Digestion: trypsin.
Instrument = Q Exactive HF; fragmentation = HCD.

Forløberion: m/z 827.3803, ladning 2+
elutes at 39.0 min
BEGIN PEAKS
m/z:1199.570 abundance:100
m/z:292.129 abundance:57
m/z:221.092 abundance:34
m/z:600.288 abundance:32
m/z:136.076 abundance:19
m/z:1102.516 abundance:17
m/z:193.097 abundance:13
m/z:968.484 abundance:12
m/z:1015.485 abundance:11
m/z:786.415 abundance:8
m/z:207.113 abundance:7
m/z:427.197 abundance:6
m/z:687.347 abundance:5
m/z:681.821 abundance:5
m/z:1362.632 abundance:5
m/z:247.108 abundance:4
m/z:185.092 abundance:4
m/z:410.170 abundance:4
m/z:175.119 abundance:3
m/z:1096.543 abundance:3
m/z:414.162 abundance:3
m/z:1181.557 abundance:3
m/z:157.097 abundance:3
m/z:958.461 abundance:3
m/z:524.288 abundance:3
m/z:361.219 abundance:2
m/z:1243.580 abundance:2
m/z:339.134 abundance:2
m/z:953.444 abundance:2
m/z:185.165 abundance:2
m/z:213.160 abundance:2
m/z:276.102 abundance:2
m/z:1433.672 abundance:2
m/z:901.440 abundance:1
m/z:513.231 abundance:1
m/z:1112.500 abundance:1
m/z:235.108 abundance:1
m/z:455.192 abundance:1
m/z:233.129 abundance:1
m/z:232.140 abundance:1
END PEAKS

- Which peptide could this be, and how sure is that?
  1. GYAYPSGGDVYYSVR - 99%

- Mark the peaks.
  175.119 y1+ +R, 361.219 y3+ +SV, 524.288 y4+ +Y, 687.347 y5+ +Y, 786.415 y6+ +V, 901.440 y7+ +D, 958.461 y8+ +G, 1015.485 y9+ +G, 1102.516 y10+ +S, 1199.570 y11+ +P, 600.288 y11++, 1362.632 y12+ +Y, 681.821 y12++, 1433.672 y13+ +A, 221.092 b2+ +GY, 292.129 b3+ +A, 455.192 b4+ +Y, 1181.557 y11-H2O+, 193.097 a2+, 427.197 a4+, 157.097 int. PS-CO, 185.092 int. PS, 207.113 int. YA-CO, 235.108 int. YA, 414.162 int. PSGGD, 513.231 int. VYYS, 136.076 immonium Y

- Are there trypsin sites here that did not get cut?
  No missed sites.

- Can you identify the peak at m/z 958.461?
  Identity of m/z 958.461: y8+ - the last 8 residues (GDVYYSVR), charge 1+.

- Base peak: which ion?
  m/z: 1199.570 | Ion: y11+ | Description: the last 11 residues (PSGGDVYYSVR), charge 1+